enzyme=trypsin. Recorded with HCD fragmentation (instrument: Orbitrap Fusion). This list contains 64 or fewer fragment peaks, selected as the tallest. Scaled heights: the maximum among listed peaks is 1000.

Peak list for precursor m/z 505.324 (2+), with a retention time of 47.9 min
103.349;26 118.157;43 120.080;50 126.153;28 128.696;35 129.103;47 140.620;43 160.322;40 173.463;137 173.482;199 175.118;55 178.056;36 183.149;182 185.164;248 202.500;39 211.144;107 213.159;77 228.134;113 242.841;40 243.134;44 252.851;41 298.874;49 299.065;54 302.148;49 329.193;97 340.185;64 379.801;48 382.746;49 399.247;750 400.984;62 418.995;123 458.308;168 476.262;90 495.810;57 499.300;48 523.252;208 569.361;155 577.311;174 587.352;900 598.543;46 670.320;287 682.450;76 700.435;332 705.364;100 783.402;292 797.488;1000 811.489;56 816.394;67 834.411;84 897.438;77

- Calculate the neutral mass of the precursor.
  1008.633 Da, the result of (m/z minus 1.00728) times 2.

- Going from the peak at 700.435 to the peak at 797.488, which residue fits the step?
  Peak-to-peak difference 97.053; matches proline (P), residue mass 97.053.

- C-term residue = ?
  R, that is, arginine.

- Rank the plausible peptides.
  - VLPIEAIVR (prob. 0.99)

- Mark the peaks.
  y1 +R	175.118
y4 +AIV	458.308
y5 +E	587.352
y6 +I	700.435
y7 +P	797.488
y7^2+	399.247
b2 +VL	213.159
a2	185.164
internal LP-28	183.149
internal LP	211.144
internal IE	243.134
internal PIE	340.185
Looks chimeric with: KVVLEIEQTFGPR, charge 3, m/z 505.96; its peaks: y3 329.193, y4 476.262, y5 577.311, b6 682.450, y6 705.364, b7 811.489, y7 834.411